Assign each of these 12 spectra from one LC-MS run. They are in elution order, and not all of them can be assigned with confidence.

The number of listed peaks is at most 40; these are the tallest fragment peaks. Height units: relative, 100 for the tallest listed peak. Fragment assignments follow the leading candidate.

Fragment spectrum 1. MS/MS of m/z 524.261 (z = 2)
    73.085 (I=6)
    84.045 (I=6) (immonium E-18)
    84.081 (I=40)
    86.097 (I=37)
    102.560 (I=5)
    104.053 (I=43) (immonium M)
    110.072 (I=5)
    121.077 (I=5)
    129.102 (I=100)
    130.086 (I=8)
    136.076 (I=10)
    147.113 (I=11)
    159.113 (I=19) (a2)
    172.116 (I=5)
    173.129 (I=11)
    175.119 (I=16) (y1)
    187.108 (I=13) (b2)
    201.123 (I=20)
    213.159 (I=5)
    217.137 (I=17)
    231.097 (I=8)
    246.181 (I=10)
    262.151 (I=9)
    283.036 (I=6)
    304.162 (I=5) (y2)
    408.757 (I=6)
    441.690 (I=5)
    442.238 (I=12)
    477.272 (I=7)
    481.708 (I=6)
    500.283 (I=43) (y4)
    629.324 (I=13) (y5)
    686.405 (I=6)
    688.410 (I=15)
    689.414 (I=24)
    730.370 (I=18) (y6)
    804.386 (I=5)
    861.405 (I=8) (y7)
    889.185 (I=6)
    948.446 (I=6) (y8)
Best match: VSMTEPVER
Est. probability: 99%
Backbone bonds with an ion: 7 of 8 | Precursor neutral mass: 1046.507 Da

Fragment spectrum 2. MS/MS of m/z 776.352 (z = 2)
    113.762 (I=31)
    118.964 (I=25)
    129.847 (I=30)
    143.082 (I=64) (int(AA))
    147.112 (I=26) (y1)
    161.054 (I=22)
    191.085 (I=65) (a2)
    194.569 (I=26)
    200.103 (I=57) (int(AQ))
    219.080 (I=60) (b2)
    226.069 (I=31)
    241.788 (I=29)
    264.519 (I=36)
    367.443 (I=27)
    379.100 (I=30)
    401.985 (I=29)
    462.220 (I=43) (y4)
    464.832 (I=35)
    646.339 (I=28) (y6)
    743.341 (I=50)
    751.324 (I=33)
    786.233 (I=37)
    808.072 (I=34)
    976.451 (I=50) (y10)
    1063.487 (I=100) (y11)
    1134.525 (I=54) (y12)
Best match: SMAQASGDSAALDEAK
Est. probability: 90%
Backbone bonds with an ion: 7 of 15 | Precursor neutral mass: 1550.689 Da

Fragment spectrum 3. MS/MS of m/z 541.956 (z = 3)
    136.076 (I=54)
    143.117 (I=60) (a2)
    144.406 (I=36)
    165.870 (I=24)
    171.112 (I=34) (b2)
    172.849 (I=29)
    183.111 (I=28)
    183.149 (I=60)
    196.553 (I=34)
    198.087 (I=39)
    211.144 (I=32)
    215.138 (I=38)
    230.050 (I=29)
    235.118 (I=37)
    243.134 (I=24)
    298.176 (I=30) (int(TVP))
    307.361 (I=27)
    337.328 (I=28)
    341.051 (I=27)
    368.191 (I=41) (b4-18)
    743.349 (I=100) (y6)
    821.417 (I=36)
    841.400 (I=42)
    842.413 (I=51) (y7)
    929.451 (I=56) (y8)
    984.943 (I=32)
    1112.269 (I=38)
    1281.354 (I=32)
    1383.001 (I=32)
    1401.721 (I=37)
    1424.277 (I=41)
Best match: VANTVPLSVPHC[Carbamidomethyl]TTK
Est. probability: 90%
Backbone bonds with an ion: 4 of 14 | Precursor neutral mass: 1622.846 Da

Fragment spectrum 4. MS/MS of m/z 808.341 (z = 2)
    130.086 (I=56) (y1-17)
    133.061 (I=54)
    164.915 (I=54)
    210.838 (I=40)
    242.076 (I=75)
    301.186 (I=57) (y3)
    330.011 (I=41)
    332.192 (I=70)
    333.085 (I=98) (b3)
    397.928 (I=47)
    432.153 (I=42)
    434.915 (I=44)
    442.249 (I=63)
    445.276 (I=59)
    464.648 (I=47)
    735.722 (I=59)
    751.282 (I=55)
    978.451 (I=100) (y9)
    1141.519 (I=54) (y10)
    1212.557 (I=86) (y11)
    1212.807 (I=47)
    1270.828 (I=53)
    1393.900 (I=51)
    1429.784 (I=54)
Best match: DC[Carbamidomethyl]GAAYTESC[Carbamidomethyl]SIGPK
Est. probability: 90%
Backbone bonds with an ion: 5 of 14 | Precursor neutral mass: 1614.667 Da

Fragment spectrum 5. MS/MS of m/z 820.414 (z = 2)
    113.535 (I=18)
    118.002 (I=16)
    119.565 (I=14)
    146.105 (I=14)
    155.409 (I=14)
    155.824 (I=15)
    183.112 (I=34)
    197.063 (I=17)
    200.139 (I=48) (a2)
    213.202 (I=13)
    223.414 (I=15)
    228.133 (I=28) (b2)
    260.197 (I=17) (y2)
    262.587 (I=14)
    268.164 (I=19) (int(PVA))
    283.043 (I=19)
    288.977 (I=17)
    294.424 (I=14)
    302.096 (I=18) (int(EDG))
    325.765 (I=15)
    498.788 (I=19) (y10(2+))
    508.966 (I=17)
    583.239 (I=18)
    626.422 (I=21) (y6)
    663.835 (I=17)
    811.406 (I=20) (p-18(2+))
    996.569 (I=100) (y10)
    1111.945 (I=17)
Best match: QVEDGDPGSEPVAVLK
Est. probability: 90%
Backbone bonds with an ion: 4 of 15 | Precursor neutral mass: 1638.813 Da

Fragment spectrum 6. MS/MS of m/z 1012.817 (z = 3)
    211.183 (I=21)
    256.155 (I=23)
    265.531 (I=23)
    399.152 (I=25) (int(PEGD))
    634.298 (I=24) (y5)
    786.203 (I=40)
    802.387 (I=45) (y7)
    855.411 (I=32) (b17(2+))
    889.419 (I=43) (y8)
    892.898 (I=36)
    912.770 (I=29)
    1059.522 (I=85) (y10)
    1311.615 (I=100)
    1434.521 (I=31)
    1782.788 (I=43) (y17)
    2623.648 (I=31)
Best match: ETGKPVAANLC[Carbamidomethyl]IGPEGDMHGISPAEC[Carbamidomethyl]AVR
Est. probability: 60%
Precursor neutral mass: 3035.429 Da

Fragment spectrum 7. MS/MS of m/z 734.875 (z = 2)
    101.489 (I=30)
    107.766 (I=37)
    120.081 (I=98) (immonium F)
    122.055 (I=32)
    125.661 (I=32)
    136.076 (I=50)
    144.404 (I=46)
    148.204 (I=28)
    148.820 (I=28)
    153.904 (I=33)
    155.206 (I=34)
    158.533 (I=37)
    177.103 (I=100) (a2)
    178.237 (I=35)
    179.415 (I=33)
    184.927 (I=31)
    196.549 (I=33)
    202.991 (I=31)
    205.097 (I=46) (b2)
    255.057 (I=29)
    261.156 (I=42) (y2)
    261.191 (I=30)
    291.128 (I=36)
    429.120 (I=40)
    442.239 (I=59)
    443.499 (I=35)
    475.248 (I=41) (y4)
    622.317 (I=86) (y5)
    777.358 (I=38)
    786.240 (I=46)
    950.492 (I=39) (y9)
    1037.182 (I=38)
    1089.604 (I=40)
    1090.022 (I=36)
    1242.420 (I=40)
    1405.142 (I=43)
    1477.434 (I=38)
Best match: GFINSGTAVFVDNK
Est. probability: 90%
Backbone bonds with an ion: 5 of 13 | Precursor neutral mass: 1467.735 Da

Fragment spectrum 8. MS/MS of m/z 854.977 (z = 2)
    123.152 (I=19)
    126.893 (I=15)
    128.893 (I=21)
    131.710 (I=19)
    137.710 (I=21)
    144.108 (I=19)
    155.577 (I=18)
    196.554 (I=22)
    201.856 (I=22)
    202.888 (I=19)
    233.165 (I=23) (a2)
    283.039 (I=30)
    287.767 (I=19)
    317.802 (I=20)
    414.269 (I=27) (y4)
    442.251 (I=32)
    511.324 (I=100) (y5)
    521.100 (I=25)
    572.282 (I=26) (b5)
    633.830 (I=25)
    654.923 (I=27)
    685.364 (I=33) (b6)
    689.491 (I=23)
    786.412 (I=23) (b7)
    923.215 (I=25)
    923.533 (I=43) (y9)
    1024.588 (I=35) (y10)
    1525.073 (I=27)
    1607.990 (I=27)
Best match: LFSSHLTPALMPPGLK
Est. probability: 90%
Backbone bonds with an ion: 5 of 15 | Precursor neutral mass: 1707.939 Da

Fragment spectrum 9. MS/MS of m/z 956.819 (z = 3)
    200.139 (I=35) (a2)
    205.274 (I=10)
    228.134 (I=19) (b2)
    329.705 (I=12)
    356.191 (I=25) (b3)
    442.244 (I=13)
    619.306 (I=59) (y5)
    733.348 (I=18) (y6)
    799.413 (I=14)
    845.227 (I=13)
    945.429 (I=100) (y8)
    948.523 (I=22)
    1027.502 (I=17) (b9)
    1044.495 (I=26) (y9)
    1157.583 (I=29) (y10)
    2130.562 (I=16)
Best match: NIQVEESNLLSWQGLIVPDNPPYDK
Est. probability: 90%
Backbone bonds with an ion: 8 of 24 | Precursor neutral mass: 2867.435 Da

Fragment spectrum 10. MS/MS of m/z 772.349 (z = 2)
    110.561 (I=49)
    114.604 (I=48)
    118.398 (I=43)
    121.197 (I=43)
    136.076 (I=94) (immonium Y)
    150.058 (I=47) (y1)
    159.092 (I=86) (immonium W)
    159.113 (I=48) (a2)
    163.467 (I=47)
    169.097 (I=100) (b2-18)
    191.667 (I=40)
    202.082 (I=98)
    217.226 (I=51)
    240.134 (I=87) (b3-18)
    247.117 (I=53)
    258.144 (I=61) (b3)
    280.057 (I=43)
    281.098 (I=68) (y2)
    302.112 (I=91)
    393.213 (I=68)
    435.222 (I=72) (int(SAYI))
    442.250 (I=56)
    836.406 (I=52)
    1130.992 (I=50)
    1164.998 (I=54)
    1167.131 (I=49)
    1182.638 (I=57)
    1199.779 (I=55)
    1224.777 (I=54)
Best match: VSAYIDWINSNMM
Est. probability: 90%
Backbone bonds with an ion: 3 of 12 | Precursor neutral mass: 1542.683 Da

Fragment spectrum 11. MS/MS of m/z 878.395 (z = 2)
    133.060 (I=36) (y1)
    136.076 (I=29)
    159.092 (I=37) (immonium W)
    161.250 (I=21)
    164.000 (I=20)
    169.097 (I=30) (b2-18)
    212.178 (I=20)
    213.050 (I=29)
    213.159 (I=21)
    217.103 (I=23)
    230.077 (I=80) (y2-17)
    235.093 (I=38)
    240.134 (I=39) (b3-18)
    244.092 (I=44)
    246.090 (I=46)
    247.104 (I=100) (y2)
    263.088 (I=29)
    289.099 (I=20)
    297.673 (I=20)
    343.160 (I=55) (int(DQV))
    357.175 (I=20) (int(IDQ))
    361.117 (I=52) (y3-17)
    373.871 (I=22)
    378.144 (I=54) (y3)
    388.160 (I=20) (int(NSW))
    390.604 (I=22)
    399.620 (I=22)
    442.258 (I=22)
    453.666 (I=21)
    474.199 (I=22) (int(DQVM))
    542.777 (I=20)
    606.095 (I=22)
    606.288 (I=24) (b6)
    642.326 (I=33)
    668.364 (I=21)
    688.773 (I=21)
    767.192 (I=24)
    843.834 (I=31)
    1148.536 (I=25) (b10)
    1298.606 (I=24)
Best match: VSAFNSWIDQVMMNN
Est. probability: 90%
Backbone bonds with an ion: 5 of 14 | Precursor neutral mass: 1754.775 Da

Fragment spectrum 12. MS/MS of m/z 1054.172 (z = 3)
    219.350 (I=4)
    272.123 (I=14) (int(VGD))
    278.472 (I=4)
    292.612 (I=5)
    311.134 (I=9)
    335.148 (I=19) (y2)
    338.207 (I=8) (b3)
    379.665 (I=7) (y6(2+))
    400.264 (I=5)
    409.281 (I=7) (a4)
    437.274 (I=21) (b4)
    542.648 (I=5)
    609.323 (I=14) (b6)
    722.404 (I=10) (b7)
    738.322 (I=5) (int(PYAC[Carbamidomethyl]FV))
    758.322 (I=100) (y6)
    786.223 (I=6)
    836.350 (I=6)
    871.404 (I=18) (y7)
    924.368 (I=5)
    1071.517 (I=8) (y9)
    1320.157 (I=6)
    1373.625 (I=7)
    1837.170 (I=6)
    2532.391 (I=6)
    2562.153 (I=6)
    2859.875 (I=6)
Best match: [Gln->pyro-Glu]-QILVGDIGETVEDPYAC[Carbamidomethyl]FVSLLPPNDC[Carbamidomethyl]R
Est. probability: 90%
Backbone bonds with an ion: 8 of 27 | Precursor neutral mass: 3159.494 Da

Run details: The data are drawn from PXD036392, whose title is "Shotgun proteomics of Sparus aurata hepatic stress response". The specimen is from Sparus aurata. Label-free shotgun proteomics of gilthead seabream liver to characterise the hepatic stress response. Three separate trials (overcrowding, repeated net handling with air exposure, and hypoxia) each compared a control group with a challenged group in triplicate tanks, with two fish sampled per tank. The sample: material: liver; trial: net handling; time: 45 days. Digestion was done with trypsin. Acquired on Q Exactive.